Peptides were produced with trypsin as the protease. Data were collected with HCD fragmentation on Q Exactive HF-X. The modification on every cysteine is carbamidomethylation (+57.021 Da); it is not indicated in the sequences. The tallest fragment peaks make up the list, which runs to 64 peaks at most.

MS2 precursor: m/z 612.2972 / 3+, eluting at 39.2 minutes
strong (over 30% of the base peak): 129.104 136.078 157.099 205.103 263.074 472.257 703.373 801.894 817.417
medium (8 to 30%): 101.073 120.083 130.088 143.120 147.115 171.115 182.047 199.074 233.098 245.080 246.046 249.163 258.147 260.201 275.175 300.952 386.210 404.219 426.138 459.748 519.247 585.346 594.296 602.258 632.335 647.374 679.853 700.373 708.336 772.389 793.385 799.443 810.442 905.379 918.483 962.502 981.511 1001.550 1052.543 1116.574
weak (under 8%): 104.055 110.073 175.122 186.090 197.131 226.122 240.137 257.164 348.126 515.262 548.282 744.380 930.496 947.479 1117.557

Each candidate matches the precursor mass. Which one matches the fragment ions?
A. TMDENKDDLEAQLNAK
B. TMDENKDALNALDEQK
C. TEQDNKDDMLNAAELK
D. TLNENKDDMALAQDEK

Answer: B

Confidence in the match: confident
Peak identities: imm Q = 101.073, imm M = 104.055, y1-H2O = 129.104, y1-NH3 = 130.088, y1 = 147.115, a2 = 205.103, b2 = 233.098, y2-H2O = 257.164, y2-NH3 = 258.147, y2 = 275.175, b3 = 348.126, y3-H2O = 386.210, y3 = 404.219, y4 = 519.247, y5 = 632.335, y12++ = 679.853, y6 = 703.373, y13++ = 744.380, y14-NH3++ = 793.385, y14++ = 801.894, y7 = 817.417, b8 = 905.379, y8 = 930.496, y10 = 1116.574